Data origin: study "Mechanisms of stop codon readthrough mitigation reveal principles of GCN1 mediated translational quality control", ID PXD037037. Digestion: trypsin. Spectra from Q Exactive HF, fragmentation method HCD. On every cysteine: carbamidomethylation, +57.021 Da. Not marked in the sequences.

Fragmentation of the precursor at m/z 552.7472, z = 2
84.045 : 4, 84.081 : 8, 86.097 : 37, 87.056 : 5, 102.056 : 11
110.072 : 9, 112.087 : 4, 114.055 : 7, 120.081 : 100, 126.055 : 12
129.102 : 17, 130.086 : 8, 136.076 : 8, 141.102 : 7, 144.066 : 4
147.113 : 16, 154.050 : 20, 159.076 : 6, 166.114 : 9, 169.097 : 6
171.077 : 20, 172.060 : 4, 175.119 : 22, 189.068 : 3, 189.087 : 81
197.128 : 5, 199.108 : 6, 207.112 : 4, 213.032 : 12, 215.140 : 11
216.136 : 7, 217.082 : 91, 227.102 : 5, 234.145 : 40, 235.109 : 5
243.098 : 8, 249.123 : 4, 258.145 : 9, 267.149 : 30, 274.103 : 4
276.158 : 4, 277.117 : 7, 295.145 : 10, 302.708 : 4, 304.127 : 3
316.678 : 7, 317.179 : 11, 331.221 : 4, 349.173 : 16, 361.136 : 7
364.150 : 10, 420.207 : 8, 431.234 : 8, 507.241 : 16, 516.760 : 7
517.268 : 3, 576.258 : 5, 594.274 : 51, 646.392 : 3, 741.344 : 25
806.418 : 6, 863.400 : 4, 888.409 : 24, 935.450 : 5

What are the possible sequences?
  SEFFSSADSK (prob. 99%)

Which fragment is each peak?
147.113 y(1) +K, 234.145 y(2) +S, 349.173 y(3) +D, 420.207 y(4) +A, 507.241 y(5) +S, 594.274 y(6) +S, 741.344 y(7) +F, 888.409 y(8) +F, 217.082 b(2) +SE, 364.150 b(3) +F, 129.102 y(1)-H2O, 130.086 y(1)-NH3, 216.136 y(2)-H2O, 576.258 y(6)-H2O, 189.087 a(2), 159.076 internal SA, 207.112 internal FS-CO, 235.109 internal FS, 249.123 internal EF-CO, 267.149 internal FF-CO, 274.103 internal SAD, 277.117 internal EF, 295.145 internal FF, 361.136 internal SSAD, 84.045 imm E-H2O, 84.081 imm K-NH3, 102.056 imm E, 120.081 imm F

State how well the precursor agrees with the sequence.
The theoretical value, m/z 552.7458, yields a relative error of +2.5 ppm.